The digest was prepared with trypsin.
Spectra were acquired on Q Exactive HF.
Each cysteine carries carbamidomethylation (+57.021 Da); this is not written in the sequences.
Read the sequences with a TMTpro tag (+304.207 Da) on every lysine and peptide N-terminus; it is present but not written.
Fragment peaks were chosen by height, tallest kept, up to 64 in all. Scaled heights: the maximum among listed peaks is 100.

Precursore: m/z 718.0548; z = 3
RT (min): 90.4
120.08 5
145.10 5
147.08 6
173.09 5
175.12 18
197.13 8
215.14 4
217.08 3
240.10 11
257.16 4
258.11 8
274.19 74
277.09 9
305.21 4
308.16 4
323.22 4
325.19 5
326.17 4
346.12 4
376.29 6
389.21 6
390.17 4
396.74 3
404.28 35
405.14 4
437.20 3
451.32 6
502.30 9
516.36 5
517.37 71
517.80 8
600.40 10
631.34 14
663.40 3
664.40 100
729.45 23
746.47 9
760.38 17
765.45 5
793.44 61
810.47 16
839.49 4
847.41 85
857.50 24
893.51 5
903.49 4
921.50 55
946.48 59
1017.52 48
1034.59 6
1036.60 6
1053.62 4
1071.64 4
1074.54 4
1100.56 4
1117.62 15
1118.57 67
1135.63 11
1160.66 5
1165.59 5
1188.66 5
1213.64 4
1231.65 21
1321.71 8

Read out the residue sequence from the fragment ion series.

The precursor at m/z 718.0548, charge 3+, has a neutral mass of 2151.143 Da.

y series, C-terminal end first, starting from the mass of water plus a proton (19.018):
y1 175.12: +156.10 = R
y2 274.19: +99.07 = V
y3 389.21: +115.02 = D
y4 502.30: +113.09 = L/I
y5 631.34: +129.04 = E
y6 760.38: +129.04 = E
y7 847.41: +87.03 = S
y8 946.48: +99.07 = V
y9 1017.52: +71.04 = A
y10 1118.57: +101.05 = T
y11 1231.65: +113.08 = L/I
Last y ion to whole peptide (MH+): 920.50 = a gap, left open

In the b series, reading runs from the N-terminus and begins at a proton (1.007):
b1 404.28: +403.27 = V with the terminal +304.21
b2 517.37: +113.09 = L/I
b3 664.40: +147.03 = M(+15.99)
b4 793.44: +129.04 = E
b5 921.50: +128.06 = Q
b6 1034.59: +113.09 = L/I
b7 1135.63: +101.04 = T

The assignment is VLM[Oxidation]EQLTAVSEELDVR, and calculation gives its mass as 2151.142 Da. The masses do not tell L from I, so that choice is not read from the ladders.

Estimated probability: 0.99
Fragment matches:
ion	m/z
internal TA-CO	145.10
internal TA	173.09
y1	175.12
internal LT-H2O	197.13
internal LT	215.14
internal SE	217.08
internal EQ-H2O	240.10
y2-NH3	257.16
internal EQ	258.11
y2	274.19
internal M[Oxidation]E	277.09
whole tag	305.21
internal SEE	346.12
a1	376.29
y3	389.21
internal LM[Oxidation]E	390.17
b1	404.28
internal M[Oxidation]EQ	405.14
y4	502.30
b2	517.37
b3-CH4SO	600.40
y5	631.34
b3	664.40
b4-CH4SO	729.45
y6	760.38
a4	765.45
b4	793.44
y7	847.41
b5-CH4SO	857.50
a5	893.51
b5-H2O	903.49
b5	921.50
y8	946.48
y9	1017.52
b6	1034.59
b7-CH4SO	1071.64
y10-H2O	1100.56
b7-H2O	1117.62
y10	1118.57
b7	1135.63
b8-H2O	1188.66
y11-H2O	1213.64
y11	1231.65